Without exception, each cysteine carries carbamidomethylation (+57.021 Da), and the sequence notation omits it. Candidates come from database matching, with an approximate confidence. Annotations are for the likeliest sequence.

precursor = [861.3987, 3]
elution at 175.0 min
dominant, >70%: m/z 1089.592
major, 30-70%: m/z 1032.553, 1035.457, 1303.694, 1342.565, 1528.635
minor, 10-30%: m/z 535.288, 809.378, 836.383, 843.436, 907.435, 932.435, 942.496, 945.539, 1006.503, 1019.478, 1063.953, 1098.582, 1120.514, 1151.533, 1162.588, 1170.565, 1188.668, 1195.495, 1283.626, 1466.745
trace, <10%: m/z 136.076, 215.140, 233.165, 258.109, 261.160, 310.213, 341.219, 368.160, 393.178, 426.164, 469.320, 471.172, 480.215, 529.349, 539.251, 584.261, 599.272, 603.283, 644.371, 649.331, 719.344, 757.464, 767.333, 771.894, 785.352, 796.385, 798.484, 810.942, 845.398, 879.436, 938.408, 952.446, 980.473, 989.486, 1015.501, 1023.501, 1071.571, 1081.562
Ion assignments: 480.215: y4; 836.383: y7 +NNK; 907.435: y8 +A; 1006.503: y9 +V; 1162.588: y11 +GV; 796.385: y15++; 258.109: b3 +AEG; 1120.514: b9; 843.436: y8-CH4SO; 989.486: y9-NH3; 136.076: imm Y
Peptide call: AEGYFIYFEDNAGVVANNKGEM(+15.99)K [90%]
Modified residues: oxidation on M22
Molecular formula: C115H168N28O38S
Theoretical neutral mass: 2581.1795 Da
Matched intensity: 15%
Cleavages seen: 8 of 22
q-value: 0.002
Protein: 60S ribosomal protein L23, putative (BN1205_096100, B9PK53)
Measured neutral mass: 2581.174 Da

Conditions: Species in the dataset: Homo sapiens and Toxoplasma gondii RH. Experimental condition: strain: RH AP2XII-1 mAID / AP2XI-2 mAID; material: infected human foreskin fibroblast cells; genotype: AP2XII-1 and AP2XI-2 conditional double knockdown (auxin-inducible degron); treatment: indole-3-acetic acid (AP2 depletion); time: 48 h; medium: DMEM with 10% fetal bovine serum. The protease here was trypsin. The peptides were measured on Q Exactive HF.